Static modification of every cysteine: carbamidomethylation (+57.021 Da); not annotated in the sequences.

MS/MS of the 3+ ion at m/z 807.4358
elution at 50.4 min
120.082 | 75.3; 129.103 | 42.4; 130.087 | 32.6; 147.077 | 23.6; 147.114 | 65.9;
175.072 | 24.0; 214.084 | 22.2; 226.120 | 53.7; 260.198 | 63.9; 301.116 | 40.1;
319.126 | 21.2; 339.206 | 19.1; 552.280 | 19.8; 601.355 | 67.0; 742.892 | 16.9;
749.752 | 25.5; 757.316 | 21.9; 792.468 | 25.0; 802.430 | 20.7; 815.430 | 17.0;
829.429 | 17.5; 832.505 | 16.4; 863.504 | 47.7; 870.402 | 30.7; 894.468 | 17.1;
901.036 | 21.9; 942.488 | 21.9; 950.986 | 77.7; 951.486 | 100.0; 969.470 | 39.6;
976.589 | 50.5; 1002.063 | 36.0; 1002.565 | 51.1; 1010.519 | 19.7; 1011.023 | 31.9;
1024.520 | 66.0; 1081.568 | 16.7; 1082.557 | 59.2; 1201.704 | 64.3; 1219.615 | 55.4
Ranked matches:
1. SSGSVSDHLVLHPQLATGNFIIK - almost certain, 99%
Mods: none; Formula: C108H174N30O33; Theoretical neutral mass: 2419.2860 Da; Mass error: -0.2 ppm; Share of listed intensity explained: 85%; Bonds covered: 16 of 22; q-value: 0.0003; Peptide ends: one end was not made by the enzyme
Peak identities: 120.082: immonium F; 129.103: y1-H2O+; 130.087: y1-NH3+; 147.077: a2+; 147.114: y1+; 175.072: b2+; 214.084: b3-H2O+; 226.120: internal PQ; 260.198: y2+; 301.116: b4-H2O+; 319.126: b4+; 339.206: internal PQL; 601.355: y11++; 757.316: b8+; 792.468: y7+; 832.505: y15++; 863.504: y8+; 870.402: b9+; 901.036: y16++; 950.986: b19++; 951.486: b19++ isotope; 969.470: b10+; 976.589: y9+; 1002.063: y18++; 1002.565: y18++ isotope; 1024.520: b20++; 1082.557: b11+; 1201.704: y11+; 1219.615: b12+

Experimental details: The peptides come from proteins digested with trypsin. Data were collected with HCD fragmentation on Orbitrap Exploris 480.